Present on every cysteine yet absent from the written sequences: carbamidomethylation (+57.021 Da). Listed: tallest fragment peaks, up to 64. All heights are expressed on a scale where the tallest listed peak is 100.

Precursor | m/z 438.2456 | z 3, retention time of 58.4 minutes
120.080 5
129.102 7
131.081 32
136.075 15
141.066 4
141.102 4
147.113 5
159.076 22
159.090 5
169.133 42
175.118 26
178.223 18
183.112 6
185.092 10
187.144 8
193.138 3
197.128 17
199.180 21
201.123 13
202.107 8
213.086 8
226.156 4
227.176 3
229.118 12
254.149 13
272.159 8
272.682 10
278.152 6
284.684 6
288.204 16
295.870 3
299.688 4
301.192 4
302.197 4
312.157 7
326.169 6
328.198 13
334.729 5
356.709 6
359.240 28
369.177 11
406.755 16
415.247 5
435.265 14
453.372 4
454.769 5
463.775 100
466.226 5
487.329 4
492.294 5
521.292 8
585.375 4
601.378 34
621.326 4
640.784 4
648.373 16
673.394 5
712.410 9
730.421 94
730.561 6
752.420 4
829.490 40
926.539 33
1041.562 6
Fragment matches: 175.118 y1+ +R, 288.204 y2+ +L, 359.240 y3+ +A, 601.378 y4+ +K(gg), 301.192 y4++, 730.421 y5+ +E, 829.490 y6+ +V, 415.247 y6++, 926.539 y7+ +P, 463.775 y7++, 1041.562 y8+ +D, 521.292 y8++, 159.076 b2+ +GT, 272.159 b3+ +L, 712.410 y5-H2O+, 356.709 y5-H2O++, 454.769 y7-H2O++, 141.066 b2-H2O+, 254.149 b3-H2O+, 369.177 b4-H2O+, 466.226 b5-H2O+, 131.081 a2+, 169.133 PV-CO internal, 185.092 DP-CO internal, 197.128 PV internal, 201.123 LD-CO internal, 213.086 DP internal, 229.118 LD internal, 312.157 DPV internal, 326.169 LDP internal
Candidate sequences: {"GTLDPVEK(gg)ALR": "99%"}
Molecular formula: C56H97N17O19; Calculated mass: 1311.7147 Da; Error: +0.2 ppm; Explained intensity: 71%; Bond coverage: 9 of 10; Taxon: Homo sapiens

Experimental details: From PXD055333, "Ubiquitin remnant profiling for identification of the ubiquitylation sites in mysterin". Sample: Homo sapiens. The sample: strain: HEK293T; material: cells; genotype: mysterin RZ finger mutant (H4509A) overexpression; extract: K-ε-GG ubiquitin remnant peptide enrichment. Protease: trypsin. Mass spectrometer: Orbitrap Fusion Lumos. Fragmentation method: HCD.